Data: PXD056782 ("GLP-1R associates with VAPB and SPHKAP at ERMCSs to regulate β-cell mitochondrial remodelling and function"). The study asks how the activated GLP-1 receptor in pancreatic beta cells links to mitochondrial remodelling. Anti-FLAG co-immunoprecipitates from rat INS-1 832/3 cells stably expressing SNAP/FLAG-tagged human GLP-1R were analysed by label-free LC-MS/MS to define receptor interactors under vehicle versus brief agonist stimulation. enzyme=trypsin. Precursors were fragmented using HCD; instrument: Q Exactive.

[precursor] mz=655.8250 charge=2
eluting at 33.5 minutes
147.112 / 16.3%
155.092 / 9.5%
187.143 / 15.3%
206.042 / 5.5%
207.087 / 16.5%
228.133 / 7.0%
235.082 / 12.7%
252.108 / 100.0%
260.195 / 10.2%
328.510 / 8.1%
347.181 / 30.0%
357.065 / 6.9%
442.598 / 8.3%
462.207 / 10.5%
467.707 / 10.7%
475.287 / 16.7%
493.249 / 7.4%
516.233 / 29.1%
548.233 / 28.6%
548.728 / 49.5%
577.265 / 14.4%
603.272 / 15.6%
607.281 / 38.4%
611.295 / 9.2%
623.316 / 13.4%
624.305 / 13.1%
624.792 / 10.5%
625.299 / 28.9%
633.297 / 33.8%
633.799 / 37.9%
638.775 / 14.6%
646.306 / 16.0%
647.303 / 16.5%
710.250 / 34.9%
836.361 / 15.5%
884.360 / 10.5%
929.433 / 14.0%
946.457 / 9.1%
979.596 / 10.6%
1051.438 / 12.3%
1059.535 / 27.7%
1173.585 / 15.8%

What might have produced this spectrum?
1. HNLQNNDSQLK - 0.99

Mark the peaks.
mz,ion
147.112,y1
235.082,b2-NH3
252.108,b2
260.195,y2
347.181,b3-H2O
462.207,b8++
475.287,y4
493.249,b4
647.303,precursor-NH3++
836.361,b7
929.433,y8-NH3
946.457,y8
1051.438,b9
1059.535,y9
1173.585,y10

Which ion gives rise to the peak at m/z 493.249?
Ion b4 is the peak at m/z 493.249: the first 4 residues (HNLQ), charge 1+.

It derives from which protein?
Structural maintenance of chromosomes protein (Smc2, D4A5Q2), residues 899 to 909.

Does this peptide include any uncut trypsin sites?
No, none.